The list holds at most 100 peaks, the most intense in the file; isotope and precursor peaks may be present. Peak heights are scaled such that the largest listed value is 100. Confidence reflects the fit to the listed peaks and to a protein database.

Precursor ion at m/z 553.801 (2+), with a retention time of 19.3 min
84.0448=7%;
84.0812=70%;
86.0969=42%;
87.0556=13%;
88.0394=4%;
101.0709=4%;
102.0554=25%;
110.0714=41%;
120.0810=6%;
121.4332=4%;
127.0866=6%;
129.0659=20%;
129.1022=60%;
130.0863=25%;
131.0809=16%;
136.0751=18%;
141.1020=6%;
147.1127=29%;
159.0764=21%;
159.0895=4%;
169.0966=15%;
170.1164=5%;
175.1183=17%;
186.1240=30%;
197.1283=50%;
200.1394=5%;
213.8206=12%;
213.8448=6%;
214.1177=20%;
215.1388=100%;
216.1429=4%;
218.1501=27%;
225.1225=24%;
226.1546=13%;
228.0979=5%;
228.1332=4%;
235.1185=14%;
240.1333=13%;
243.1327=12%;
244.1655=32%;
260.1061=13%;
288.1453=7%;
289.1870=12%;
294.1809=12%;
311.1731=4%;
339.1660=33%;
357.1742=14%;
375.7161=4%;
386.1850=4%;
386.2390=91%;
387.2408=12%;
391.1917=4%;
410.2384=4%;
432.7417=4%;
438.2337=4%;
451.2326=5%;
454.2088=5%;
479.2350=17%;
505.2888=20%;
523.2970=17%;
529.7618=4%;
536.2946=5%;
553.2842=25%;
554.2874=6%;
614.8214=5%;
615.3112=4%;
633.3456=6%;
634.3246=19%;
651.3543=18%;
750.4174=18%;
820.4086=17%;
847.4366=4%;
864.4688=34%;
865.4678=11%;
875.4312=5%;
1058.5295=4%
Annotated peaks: 84.0448 Imm-E-H2O, 84.0812 Imm-K-NH3, 86.0969 Imm-L/I, 87.0556 Imm-N, 101.0709 Imm-Q, 102.0554 a1, 110.0714 Imm-H, 129.1022 y1-H2O, 130.0863 y1-NH3, 141.1020 PA-CO internal, 147.1127 y1, 169.0966 PA internal, 186.1240 NV-CO internal, 200.1394 y2-H2O, 214.1177 NV internal, 215.1388 a2, 216.1429 a2 iso1, 218.1501 y2, 225.1225 b2-H2O, 228.1332 IN internal, 235.1185 HP internal, 240.1333 PAA internal, 243.1327 b2, 289.1870 y3, 339.1660 b3-H2O, 357.1742 b3, 375.7161 y7 2+, 386.2390 y4, 387.2408 y4 iso1, 432.7417 y8 2+, 438.2337 b4-H2O, 479.2350 NVQH internal, 523.2970 y5, 634.3246 y6-NH3, 651.3543 y6, 750.4174 y7, 847.4366 y8-NH3, 864.4688 y8, 865.4678 y8 iso1
ID: EINVQHPAAK
Probability: 99%
Chemical formula: C48H79N15O15
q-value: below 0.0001
Observed mass: 1105.587 Da
Residues whose order the peaks leave open: E1-I2

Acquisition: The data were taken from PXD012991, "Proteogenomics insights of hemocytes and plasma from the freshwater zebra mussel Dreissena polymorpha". Sample source (organism): Dreissena polymorpha. Digestion was done with trypsin. Measured on Q Exactive.